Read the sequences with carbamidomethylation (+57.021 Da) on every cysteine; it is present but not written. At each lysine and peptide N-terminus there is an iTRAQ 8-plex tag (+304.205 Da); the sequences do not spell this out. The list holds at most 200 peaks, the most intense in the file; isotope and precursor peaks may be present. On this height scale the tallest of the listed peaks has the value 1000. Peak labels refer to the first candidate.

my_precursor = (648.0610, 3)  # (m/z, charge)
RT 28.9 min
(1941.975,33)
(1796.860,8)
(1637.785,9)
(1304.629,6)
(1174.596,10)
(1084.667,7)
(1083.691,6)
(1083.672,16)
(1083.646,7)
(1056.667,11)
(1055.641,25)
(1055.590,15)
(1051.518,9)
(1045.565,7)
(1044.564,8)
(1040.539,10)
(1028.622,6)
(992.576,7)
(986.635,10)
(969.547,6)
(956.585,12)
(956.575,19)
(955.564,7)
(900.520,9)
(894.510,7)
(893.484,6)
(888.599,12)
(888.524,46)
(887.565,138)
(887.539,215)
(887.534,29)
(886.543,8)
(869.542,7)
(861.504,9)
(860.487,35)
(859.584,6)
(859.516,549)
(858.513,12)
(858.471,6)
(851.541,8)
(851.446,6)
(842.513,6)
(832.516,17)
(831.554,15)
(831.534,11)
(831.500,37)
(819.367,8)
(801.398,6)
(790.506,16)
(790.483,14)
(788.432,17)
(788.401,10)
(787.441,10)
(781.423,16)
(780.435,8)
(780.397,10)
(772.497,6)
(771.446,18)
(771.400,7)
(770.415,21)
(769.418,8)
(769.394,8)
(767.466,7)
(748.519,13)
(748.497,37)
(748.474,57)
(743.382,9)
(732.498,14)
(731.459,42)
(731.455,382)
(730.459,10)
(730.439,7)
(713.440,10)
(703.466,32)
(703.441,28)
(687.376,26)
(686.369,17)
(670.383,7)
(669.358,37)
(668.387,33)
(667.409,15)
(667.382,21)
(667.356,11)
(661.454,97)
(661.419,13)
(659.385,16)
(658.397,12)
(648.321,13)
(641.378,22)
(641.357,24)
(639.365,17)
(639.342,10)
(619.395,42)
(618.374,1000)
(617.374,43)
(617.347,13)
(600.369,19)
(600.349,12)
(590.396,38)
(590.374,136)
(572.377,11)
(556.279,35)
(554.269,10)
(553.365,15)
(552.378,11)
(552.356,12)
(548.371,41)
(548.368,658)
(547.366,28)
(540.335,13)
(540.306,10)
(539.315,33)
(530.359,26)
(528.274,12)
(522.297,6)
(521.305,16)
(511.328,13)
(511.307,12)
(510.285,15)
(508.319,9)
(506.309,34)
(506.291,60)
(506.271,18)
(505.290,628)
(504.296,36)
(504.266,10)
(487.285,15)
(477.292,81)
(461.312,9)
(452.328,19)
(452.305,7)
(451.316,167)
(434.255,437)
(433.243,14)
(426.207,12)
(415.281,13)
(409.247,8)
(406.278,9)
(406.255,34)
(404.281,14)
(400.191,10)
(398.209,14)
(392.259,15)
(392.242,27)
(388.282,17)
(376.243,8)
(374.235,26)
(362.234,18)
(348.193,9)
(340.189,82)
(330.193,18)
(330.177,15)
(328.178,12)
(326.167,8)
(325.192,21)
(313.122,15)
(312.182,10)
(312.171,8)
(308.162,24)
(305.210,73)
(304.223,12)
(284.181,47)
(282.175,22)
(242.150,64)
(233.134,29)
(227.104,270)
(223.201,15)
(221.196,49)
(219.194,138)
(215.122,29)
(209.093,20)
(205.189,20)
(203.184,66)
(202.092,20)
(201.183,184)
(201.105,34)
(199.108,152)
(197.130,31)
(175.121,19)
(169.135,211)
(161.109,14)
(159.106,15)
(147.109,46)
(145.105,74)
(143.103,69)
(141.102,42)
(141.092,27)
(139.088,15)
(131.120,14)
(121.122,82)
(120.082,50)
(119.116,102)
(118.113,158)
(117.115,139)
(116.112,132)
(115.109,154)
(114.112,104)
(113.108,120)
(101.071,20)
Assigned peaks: 451.32: y1 +K, 548.37: y2 +P, 661.45: y3 +L, 790.51: y4 +E, 887.54: y5 +P, 1083.67: y7 +PV, 434.26: b1 +E, 505.29: b2 +A, 618.37: b3 +L, 731.46: b4 +L, 859.52: b5 +Q, 956.58: b6 +P, 1055.64: b7 +V, 530.36: y2-H2O, 772.50: y4-H2O, 869.54: y5-H2O, 487.29: b2-H2O, 600.37: b3-H2O, 713.44: b4-H2O, 406.26: a1, 477.29: a2, 590.37: a3, 703.47: a4, 169.14: PV-CO internal, 197.13: PV internal, 199.11: PE-CO internal, 209.09: PE-H2O internal, 227.10: PE internal, 242.15: LQ internal, 340.19: PEL internal, 101.07: immonium Q, 305.21: cleaved tag, 113.11: reporter, 114.11: reporter, 115.11: reporter, 116.11: reporter, 117.12: reporter, 118.11: reporter, 119.12: reporter, 121.12: reporter, 506.29: b2 iso1, 1084.67: y7 iso1
Best match: EALLQPVPELPK (0.99)
Formula: C76[13C]14H152N20[15N]2O24
Calculated mass: 1941.1760 Da
Mass error: -7.6 ppm
Explained intensity: 57%
Backbone bonds with an ion: 11 of 11
Protein: Alpha-1,4 glucan phosphorylase (Ahy_B10g105641, A0A444X8G9)
Location: 567-578
Organism: Arachis hypogaea
Precursor neutral mass: 1941.161 Da
Order not shown by the fragments: none

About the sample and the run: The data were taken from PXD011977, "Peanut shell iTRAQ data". The analysed material came from Arachis hypogaea. Sample details: run type: fraction series; material: shell; extract: high-pH reversed-phase peptide fraction; itraq channels: mixed treatment conditions. Cleavage enzyme: trypsin. What were the spectra measured on? TripleTOF 5600.